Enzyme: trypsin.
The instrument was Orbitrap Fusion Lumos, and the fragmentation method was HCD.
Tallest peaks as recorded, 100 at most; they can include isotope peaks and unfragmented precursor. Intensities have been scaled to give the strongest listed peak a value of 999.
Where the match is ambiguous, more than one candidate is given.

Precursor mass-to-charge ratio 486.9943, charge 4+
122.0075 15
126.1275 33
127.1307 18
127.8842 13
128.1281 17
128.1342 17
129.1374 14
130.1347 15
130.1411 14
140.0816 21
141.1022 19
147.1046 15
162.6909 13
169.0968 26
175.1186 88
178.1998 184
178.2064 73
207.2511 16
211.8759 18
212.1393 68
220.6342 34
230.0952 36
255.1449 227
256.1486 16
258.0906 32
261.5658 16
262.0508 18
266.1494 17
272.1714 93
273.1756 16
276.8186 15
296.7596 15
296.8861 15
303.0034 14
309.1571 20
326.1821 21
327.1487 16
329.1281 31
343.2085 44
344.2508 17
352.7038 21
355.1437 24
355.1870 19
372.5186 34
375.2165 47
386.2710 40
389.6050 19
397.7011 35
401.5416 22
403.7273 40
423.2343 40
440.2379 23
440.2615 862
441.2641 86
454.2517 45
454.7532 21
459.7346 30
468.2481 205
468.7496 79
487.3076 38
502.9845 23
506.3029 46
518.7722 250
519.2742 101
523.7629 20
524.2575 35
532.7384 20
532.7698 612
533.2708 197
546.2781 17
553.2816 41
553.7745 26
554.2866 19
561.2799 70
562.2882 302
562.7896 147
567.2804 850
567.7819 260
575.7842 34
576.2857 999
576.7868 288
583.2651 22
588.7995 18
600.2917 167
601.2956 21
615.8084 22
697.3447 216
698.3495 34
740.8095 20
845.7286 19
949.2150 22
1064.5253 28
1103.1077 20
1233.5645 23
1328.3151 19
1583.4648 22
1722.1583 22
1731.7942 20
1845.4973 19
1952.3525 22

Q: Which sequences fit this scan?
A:
#1 [TMT6plex]-RHPEGEESPPC[Carbamidomethyl]PAPR: 0.99

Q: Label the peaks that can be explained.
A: 126.13 tag reporter, 127.13 tag reporter, 128.13 tag reporter, 128.13 tag reporter, 129.14 tag reporter, 130.13 tag reporter, 130.14 tag reporter, 141.10 int PA-CO, 169.10 int PA, 175.12 y1, 220.63 y4(2+), 230.10 int PC[Carbamidomethyl]-CO, 255.14 y2-NH3, 256.15 y2-NH3 isotope, 258.09 int PC[Carbamidomethyl], 266.15 int PAP, 272.17 y2, 273.18 y2 isotope, 326.18 y3-NH3, 329.13 int C[Carbamidomethyl]PA, 343.21 y3, 355.14 int PPC[Carbamidomethyl], 375.22 b4(2+), 386.27 b1, 397.70 y7(2+), 403.73 b5(2+), 423.23 y4-NH3, 440.26 y4, 441.26 y4 isotope, 459.73 b6-NH3(2+), 468.25 b6(2+), 468.75 b6(2+) isotope, 506.30 b2-NH3, 523.76 b7-H2O(2+), 524.26 b7-NH3(2+), 532.77 b7(2+), 533.27 b7(2+) isotope, 567.28 b8-H2O(2+), 567.78 b8-H2O(2+) isotope, 576.29 b8(2+), 576.79 b8(2+) isotope, 583.27 y5-NH3, 600.29 y5, 601.30 y5 isotope, 615.81 b9-H2O(2+), 697.34 y6, 698.35 y6 isotope, 1064.53 b7

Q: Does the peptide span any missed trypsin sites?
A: 1, C-terminal to R1.

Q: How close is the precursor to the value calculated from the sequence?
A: The mass error is +0.3 ppm, as the calculated m/z is 486.9941.

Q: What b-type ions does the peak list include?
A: b1, b4, b5, b6, b7 and b8.

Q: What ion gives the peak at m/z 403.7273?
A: mz=403.7273; ion=b5(2+); description=the first 5 residues (RHPEG), charge 2+